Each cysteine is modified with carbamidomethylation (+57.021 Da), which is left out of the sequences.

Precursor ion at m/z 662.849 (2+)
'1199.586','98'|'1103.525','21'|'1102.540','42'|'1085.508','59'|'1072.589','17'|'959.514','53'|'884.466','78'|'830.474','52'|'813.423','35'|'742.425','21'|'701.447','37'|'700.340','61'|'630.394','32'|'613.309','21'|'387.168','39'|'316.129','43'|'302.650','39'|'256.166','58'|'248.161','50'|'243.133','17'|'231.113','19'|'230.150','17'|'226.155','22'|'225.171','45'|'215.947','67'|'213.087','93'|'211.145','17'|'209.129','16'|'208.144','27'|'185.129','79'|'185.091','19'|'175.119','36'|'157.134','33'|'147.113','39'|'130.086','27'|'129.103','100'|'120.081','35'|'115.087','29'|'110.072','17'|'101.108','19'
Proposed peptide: [-17.0265]-QFPDLSHAVVTK [tentative, 60%]; anything else [tentative, 40%]
Measured neutral mass: 1323.683 Da
Interpreted peaks:
mz,ion
129.103,y1-18
248.161,y2
147.113,y1
120.081,imm(F)
130.086,y1-17
231.113,a2
101.108,imm(K)
230.150,y2-18
110.072,imm(H)

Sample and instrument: The sample originates from Echinococcus multilocularis. The study characterises the proteome of in vitro grown Echinococcus multilocularis metacestodes, comparing vesicle tissue, vesicle fluid and conditioned culture medium, plus vesicle fluid from infected mice, and uses targeted proteomics to follow uptake of HA-tagged antigen B subunits. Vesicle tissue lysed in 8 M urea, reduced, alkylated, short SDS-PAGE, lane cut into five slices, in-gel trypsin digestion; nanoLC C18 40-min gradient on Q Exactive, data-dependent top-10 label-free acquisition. Protein cleavage by trypsin. Fragmentation by HCD.